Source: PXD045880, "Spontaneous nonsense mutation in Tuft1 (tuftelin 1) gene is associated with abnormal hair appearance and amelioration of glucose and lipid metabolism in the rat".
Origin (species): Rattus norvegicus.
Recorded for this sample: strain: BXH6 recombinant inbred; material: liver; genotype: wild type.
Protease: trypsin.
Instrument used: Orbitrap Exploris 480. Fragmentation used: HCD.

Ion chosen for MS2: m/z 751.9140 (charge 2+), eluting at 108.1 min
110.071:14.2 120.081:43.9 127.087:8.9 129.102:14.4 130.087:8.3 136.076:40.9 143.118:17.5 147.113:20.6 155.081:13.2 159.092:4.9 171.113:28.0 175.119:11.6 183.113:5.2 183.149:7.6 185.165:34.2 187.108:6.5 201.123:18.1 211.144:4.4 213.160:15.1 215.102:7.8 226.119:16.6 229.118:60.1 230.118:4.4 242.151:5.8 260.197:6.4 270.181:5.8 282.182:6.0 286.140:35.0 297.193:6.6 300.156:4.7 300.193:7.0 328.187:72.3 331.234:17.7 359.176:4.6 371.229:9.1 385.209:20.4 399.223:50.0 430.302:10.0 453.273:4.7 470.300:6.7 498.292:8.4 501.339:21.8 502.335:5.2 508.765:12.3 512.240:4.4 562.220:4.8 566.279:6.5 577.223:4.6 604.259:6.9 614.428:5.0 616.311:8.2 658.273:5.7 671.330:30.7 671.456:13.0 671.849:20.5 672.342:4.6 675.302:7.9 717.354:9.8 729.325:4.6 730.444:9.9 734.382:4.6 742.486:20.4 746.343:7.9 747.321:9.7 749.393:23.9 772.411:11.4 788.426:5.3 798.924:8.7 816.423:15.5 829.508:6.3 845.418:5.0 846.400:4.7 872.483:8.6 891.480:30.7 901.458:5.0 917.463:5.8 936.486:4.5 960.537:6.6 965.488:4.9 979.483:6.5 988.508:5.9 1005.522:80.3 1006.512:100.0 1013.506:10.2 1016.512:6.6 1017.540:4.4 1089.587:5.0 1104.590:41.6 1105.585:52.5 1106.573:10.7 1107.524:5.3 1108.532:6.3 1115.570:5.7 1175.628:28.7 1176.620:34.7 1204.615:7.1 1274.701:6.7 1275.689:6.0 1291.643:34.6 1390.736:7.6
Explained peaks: y1-H2O (129.102), y1-NH3 (130.087), y1 (147.113), a2 (201.123), b2 (229.118), internal-AGI (242.151), y2 (260.197), internal-VAV (270.181), internal-DVA (286.140), a3 (300.193), b3 (328.187), y3 (331.234), a4 (371.229), internal-DVAV (385.209), b4 (399.223), y4 (430.302), a5 (470.300), b5 (498.292), y5 (501.339), y6 (614.428), y8 (742.486), y9 (891.480), y10 (1005.522), y11 (1104.590), y11 isotope (1105.585), y12 (1175.628), y13 (1274.701)
Peptide matches:
1. IDVAVNC(+45.99)AGIAVAIK	99%
PTMs: methylthio (MMTS) blocking on C7 | Elemental formula: C65H115N17O19S2 | Mass error: +9.2 ppm | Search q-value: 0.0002 | Protein's organism: Rattus norvegicus | Measured neutral mass: 1501.813 Da